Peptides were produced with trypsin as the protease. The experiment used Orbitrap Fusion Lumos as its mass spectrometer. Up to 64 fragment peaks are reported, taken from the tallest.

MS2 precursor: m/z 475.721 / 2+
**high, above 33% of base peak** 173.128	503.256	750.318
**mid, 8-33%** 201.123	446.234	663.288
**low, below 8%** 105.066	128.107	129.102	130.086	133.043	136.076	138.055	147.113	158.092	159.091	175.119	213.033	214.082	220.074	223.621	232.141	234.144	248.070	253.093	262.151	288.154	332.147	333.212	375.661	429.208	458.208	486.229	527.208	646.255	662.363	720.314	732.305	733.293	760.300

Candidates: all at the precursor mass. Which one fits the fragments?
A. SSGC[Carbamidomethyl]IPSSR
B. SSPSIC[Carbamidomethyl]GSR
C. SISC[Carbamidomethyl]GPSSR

(C)

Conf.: 0.99
Labelled peaks: 750.318 -> y7, 173.128 -> a2, 503.256 -> y5, 663.288 -> y6, 201.123 -> b2, 446.234 -> y4, 175.119 -> y1, 248.070 -> internal-SC[Carbamidomethyl], 486.229 -> y5-NH3, 733.293 -> y7-NH3, 732.305 -> y7-H2O, 332.147 -> y6++, 220.074 -> internal-SC[Carbamidomethyl]-CO, 262.151 -> y2, 288.154 -> b3, 133.043 -> imm(C(cam)), 429.208 -> y4-NH3, 375.661 -> y7++, 223.621 -> y4++, 646.255 -> y6-NH3, 158.092 -> y1-NH3